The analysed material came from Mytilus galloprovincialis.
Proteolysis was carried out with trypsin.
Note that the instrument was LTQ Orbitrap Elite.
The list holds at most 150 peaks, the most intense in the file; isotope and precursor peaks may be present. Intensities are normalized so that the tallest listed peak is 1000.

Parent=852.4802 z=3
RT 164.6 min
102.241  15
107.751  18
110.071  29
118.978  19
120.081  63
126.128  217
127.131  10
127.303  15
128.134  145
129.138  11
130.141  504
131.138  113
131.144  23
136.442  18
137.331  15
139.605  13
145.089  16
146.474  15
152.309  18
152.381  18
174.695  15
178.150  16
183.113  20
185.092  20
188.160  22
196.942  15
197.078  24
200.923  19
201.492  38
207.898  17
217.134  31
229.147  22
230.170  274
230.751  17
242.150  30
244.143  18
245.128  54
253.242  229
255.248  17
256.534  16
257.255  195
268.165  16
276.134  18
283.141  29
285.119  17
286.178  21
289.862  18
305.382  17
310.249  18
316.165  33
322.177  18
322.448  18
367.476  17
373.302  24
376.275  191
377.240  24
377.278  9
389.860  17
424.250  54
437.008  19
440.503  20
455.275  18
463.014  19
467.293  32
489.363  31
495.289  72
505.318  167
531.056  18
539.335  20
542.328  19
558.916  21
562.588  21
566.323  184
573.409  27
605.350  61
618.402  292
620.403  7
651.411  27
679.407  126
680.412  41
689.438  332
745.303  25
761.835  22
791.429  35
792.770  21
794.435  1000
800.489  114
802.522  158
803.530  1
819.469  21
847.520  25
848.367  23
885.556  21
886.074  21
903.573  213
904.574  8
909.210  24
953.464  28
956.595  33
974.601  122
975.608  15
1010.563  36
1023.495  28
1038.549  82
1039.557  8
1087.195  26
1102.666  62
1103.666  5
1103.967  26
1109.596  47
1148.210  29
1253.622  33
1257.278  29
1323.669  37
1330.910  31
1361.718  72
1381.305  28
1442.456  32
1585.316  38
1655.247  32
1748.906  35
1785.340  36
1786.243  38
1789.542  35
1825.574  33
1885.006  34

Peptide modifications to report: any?
Yes; a TMT 6/10/11-plex tag on the N-terminus and a TMT 6/10/11-plex tag on K21.

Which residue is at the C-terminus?
Lysine, i.e. K.

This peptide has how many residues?
Residues: 21.

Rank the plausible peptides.
[TMT6plex]-GHAALDPFASGSLQATLALEK[TMT6plex] (99%)

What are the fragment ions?
110.071 H immonium, 120.081 F immonium, 126.128 tag reporter, 127.131 tag reporter, 128.134 tag reporter, 129.138 tag reporter, 130.141 tag reporter, 131.138 tag reporter, 131.144 tag reporter, 217.134 internal PF-CO, 230.170 intact tag, 242.150 internal LQ, 245.128 internal PF, 268.165 internal ATL-H2O, 286.178 internal ATL, 316.165 internal PFA, 376.275 y1, 377.278 y1 isotope, 424.250 b2, 467.293 a3, 495.289 b3, 505.318 y2, 566.323 b4, 618.402 y3, 651.411 a5, 679.407 b5, 680.412 b5 isotope, 689.438 y4, 794.435 b6, 802.522 y5, 803.530 y5 isotope, 885.556 y6-H2O, 903.573 y6, 904.574 y6 isotope, 956.595 y7-H2O, 974.601 y7, 975.608 y7 isotope, 1010.563 a8, 1038.549 b8, 1039.557 b8 isotope, 1102.666 y8, 1103.666 y8 isotope, 1109.596 b9